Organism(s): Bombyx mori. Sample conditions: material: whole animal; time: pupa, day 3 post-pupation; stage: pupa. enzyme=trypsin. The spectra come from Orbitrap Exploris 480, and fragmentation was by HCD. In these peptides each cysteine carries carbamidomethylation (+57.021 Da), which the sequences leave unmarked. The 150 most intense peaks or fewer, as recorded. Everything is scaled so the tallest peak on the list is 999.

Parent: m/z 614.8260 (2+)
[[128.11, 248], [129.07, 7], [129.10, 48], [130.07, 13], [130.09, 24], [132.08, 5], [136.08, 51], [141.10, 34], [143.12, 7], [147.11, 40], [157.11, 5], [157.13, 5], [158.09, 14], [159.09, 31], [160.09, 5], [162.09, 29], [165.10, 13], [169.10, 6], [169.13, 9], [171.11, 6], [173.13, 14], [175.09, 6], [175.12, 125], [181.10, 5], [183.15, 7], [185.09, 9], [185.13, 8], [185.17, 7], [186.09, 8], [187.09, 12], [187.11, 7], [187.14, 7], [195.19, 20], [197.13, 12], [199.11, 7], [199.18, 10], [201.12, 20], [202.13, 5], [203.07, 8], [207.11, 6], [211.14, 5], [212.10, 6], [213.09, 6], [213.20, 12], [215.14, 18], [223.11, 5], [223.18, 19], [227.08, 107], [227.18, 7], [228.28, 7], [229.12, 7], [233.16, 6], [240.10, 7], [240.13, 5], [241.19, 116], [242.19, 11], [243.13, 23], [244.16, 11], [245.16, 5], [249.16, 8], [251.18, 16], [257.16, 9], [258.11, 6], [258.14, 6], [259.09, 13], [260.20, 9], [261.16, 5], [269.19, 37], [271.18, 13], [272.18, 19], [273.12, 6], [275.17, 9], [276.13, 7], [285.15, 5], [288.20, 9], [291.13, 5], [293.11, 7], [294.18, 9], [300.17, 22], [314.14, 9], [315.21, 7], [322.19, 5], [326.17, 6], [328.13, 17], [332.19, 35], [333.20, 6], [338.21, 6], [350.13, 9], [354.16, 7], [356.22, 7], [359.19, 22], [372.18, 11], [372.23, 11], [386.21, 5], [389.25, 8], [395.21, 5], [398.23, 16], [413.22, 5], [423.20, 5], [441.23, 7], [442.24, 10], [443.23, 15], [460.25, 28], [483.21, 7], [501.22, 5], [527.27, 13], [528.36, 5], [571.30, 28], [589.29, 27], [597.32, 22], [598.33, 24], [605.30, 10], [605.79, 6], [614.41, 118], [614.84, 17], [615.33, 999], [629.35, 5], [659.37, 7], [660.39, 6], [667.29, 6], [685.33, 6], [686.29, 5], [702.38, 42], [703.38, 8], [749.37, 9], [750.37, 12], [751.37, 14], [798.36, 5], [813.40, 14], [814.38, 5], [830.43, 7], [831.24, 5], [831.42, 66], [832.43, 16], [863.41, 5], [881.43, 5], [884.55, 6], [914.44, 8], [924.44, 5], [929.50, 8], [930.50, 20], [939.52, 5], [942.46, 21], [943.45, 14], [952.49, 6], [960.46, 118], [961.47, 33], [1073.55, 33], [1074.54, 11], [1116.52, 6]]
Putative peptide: (ac)-LLEELEQGQK
Chance of being right: 80%
Not ruled out: other 20%
Annotation:
- a1+, 128.11
- y1-H2O+, 129.10
- y1-NH3+, 130.09
- y1+, 147.11
- internal QG-CO, 158.09
- internal QG, 186.09
- internal LE-CO, 215.14
- internal EQ-H2O, 240.10
- a2+, 241.19
- a2+ 13C, 242.19
- internal LE, 243.13
- b2-H2O+, 251.18
- y2-H2O+, 257.16
- internal EQ, 258.11
- y2-NH3+, 258.14
- internal EE, 259.09
- b2+, 269.19
- y2+, 275.17
- y3+, 332.19
- y3+ 13C, 333.20
- internal LEE, 372.18
- b3+, 398.23
- y4-H2O+, 442.24
- y4-NH3+, 443.23
- y4+, 460.25
- internal EELE, 501.22
- b4+, 527.27
- y5+, 589.29
- y6+, 702.38
- y6+ 13C, 703.38
- y7-H2O+, 813.40
- y7+, 831.42
- y7+ 13C, 832.43
- y8-H2O+, 942.46
- y8-NH3+, 943.45
- y8+, 960.46
- y8+ 13C, 961.47
- y9+, 1073.55